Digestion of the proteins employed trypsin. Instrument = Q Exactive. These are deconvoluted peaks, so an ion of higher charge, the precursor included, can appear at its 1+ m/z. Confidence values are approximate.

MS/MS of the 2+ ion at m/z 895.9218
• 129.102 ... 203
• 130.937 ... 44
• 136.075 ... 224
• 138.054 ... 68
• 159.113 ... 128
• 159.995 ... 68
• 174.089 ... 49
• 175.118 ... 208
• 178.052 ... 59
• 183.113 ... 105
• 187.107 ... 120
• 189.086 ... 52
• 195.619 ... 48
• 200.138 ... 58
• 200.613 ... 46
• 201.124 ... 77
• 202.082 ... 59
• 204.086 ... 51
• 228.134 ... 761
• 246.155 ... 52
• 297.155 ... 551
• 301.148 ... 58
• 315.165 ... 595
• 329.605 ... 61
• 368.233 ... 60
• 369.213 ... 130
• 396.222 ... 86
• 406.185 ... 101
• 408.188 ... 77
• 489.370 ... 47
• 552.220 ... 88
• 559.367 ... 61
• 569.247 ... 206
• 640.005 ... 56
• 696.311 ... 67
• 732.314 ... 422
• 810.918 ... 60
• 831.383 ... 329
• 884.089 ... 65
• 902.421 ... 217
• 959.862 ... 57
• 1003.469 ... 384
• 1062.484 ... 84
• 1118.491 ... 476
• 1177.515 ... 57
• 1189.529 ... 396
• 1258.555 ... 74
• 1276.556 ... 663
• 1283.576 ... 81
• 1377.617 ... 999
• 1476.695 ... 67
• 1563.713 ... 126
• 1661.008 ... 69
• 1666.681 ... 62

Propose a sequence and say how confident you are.
- NSLKTEDTAVYYC[+57.0215]AR: 99%

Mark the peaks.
{"y1": 175.118, "y2": 246.155, "y3": 406.185, "y4": 569.247, "y5": 732.314, "y6": 831.383, "y7": 902.421, "y8": 1003.469, "y9": 1118.491, "y12": 1476.695, "b2": 202.082, "b3": 315.165, "y4-NH3": 552.220, "b3-H2O": 297.155, "a2": 174.089, "int(SL-H2O)": 183.113, "int(SL)": 201.124, "immonium Y": 136.075}